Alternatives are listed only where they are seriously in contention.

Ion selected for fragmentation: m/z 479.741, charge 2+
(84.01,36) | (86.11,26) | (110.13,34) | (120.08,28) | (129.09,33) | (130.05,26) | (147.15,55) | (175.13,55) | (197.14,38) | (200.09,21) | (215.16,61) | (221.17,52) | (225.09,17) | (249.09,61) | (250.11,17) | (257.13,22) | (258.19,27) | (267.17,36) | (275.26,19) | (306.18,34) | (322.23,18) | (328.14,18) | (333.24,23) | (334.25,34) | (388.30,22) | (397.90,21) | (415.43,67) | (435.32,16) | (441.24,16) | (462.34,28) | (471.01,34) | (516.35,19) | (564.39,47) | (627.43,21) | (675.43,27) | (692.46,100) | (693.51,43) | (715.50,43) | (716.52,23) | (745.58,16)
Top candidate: EHQELFR
Probability: 0.99
Also possible: none
Formula: C42H63N13O13
Theoretical neutral mass: 957.4668 Da
Share of listed intensity explained: 44%
Backbone bonds with an ion: 6 of 6
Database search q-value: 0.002
Protein: Citrate synthase (TGME49_268890, S8GIJ1)
Species: Toxoplasma gondii
Measured neutral mass: 957.467 Da
Residues whose order the peaks leave open: none
Peak assignments: 175.13 (y1 +R), 322.23 (y2 +F), 435.32 (y3 +L), 564.39 (y4 +E), 692.46 (y5 +Q), 415.43 (y6²⁺ +H), 267.17 (b2 +EH), 675.43 (y5-NH3), 249.09 (b2-H2O), 471.01 (prec-H2O²⁺), 86.11 (imm(L/I)), 110.13 (imm(H)), 120.08 (imm(F)), 693.51 (y5 M+1)

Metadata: Biological source: Toxoplasma gondii. The proteins underwent trypsin digestion. For these measurements the instrument was Orbitrap Eclipse. MS2 resolution: low (0.5 m/z tolerance).